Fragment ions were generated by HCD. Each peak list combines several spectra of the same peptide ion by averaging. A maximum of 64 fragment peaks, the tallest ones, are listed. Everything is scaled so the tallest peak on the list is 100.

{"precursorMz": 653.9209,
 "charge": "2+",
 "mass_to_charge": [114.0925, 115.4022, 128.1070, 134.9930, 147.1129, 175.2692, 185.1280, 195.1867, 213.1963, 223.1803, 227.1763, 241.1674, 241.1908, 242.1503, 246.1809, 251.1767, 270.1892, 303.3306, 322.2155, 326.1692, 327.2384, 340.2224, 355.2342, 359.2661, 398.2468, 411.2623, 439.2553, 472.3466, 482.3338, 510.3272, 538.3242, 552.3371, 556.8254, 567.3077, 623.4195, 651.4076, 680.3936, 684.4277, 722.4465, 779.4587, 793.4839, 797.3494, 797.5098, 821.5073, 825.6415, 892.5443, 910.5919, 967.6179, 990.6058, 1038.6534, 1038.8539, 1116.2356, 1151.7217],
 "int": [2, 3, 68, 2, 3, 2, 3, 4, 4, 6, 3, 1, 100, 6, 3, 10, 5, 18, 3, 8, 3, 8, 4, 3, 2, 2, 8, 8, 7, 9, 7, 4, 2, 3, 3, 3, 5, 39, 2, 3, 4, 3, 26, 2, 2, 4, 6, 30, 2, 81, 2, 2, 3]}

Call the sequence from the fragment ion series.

For the precursor at m/z 653.9209 in charge state 2+, the neutral mass is 1305.827 Da.

y series (read from the C-terminus; start 19.018, water plus a proton):
y1 147.1129: +128.0951 = K
y2 246.1809: +99.0680 = V
y3 359.2661: +113.0852 = L/I
y4 472.3466: +113.0805 = L/I
y6 684.4277: +212.0811 = a gap that may be D + P (this step gives no order)
y7 797.5098: +113.0821 = L/I
y8 910.5919: +113.0821 = L/I
y9 967.6179: +57.0260 = G
y10 1038.6534: +71.0355 = A
y11 1151.7217: +113.0683 = L/I
MH+ exceeds the last y ion by 155.11, corresponding to L/I with the terminal +42.01

b series | from N-terminus | start H+ (1.007):
b? 340.2224: +339.2151 = residues not identified by this step
b? 510.3272: +170.1048 = a gap that may be A + V, or G + L/I (this step gives no order)
b? 623.4195: +113.0923 = L/I

Reading, N- to C-terminus: (ac)-LLAGLL<gap 212.0811>LLVK (unresolved stretches are given as masses). Each L may be isoleucine.

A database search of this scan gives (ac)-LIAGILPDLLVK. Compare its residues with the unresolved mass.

212.0811: PD, 212.080 by calculation
Peptide mass: 1305.827 Da (calculated).

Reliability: 0.99
Ions assigned: 147.1129 (y1) | 246.1809 (y2) | 359.2661 (y3) | 472.3466 (y4) | 684.4277 (y6) | 797.5098 (y7) | 910.5919 (y8) | 967.6179 (y9) | 1038.6534 (y10) | 1151.7217 (y11) | 340.2224 (b3) | 510.3272 (b5) | 623.4195 (b6) | 251.1767 (b2-H2O) | 322.2155 (b3-H2O) | 128.1070 (a1) | 241.1908 (a2) | 482.3338 (a5) | 185.1280 (IA internal) | 227.1763 (IL internal) | 242.1503 (IAG internal) | 326.1692 (LPD internal) | 355.2342 (IAGI internal) | 439.2553 (ILPD internal) | 538.3242 (PDLLV internal)